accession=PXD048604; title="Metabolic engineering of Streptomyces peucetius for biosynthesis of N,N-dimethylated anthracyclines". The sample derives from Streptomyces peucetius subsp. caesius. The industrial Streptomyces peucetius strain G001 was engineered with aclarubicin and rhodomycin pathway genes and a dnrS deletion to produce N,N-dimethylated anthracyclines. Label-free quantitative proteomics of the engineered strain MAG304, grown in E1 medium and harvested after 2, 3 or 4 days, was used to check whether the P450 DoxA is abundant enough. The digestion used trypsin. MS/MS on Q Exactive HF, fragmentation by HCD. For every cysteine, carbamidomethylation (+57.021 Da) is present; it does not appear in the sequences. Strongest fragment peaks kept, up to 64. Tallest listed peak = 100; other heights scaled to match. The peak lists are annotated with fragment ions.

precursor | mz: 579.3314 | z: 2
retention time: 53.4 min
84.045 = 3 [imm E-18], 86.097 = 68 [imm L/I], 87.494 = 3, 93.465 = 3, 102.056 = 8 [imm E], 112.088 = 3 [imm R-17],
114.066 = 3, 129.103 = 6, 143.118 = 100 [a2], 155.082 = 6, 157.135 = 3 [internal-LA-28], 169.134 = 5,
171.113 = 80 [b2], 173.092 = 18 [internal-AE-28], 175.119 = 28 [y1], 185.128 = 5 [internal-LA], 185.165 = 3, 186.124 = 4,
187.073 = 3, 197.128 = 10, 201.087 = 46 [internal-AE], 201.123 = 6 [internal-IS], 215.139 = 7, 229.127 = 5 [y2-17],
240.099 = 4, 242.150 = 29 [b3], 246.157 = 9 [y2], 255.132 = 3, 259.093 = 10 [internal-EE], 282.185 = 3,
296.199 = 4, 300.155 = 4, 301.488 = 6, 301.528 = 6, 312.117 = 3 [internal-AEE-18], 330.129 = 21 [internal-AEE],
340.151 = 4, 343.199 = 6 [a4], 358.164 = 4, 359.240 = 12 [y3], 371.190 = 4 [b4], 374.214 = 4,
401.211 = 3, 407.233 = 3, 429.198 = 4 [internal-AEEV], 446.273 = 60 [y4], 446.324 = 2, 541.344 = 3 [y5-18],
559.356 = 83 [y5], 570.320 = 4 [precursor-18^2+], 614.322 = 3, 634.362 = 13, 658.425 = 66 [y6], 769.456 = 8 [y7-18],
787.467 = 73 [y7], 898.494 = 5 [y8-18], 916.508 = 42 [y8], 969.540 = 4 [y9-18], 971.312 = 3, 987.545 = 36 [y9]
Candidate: GLAEEVISIAR [near certain]
PTMs: none
Calculated mass: 1156.6452 Da
Mass error: +2.6 ppm
Intensity explained: 88%
Bond coverage: 9 of 10
Order taken from the database: G1-L2